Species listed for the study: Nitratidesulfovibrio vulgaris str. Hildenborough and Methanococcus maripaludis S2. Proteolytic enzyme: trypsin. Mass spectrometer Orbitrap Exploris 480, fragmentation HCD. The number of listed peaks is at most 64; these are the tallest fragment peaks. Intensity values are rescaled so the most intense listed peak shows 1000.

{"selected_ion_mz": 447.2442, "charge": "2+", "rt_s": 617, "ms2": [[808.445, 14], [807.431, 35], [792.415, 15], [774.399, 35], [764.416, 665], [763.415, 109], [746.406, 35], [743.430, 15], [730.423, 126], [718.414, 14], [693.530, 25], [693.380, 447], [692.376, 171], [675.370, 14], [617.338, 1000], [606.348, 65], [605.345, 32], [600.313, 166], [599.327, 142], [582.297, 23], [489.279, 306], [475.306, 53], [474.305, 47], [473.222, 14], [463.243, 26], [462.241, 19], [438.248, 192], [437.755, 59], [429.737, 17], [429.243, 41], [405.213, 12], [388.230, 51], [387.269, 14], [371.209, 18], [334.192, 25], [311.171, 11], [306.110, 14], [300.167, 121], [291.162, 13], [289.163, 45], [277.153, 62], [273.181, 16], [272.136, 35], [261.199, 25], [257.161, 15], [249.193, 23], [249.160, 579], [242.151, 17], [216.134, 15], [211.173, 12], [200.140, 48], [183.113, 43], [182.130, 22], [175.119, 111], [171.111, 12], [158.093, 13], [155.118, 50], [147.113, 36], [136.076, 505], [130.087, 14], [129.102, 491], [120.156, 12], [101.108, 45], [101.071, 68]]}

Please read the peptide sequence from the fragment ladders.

Precursor m/z = 447.2442, charge = 2+, neutral mass = 892.474 Da.

For the y series, read from the C-terminus and start from water plus a proton (19.018):
y1 175.119: +156.101 = R
y2 289.163: +114.044 = N
y3 388.230: +99.067 = V
y4 489.279: +101.049 = T
y5 617.338: +128.059 = Q
y6 730.423: +113.085 = L/I
Mass difference, last y ion to MH+: 163.06 = Y

b series read N-terminus first; origin at a proton (1.007):
b2 277.153: +276.146 = a gap (could be L/I + Y, in either order)
b3 405.213: +128.060 = Q

We match the spectrum to YIQTVNR, calculated mass 892.477 Da. The steps do not tell L from I, so the letters chosen there are not shown by the ladders.

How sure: 0.90
Fragment assignments:
immonium Q	101.071
immonium Y	136.076
y1-NH3	158.093
y1	175.119
IQ internal	242.151
a2	249.160
y2-NH3	272.136
b2	277.153
y2	289.163
y5-H2O++	300.167
y3	388.230
b3	405.213
y4	489.279
y5-H2O	599.327
y5-NH3	600.313
y5	617.338
y6	730.423
Probably co-isolated: KASMSIVR, 2+, precursor 446.26. Ions: b2 200.140, y3 387.269, y4 474.305, y5 605.345, y6 692.376, y7 763.415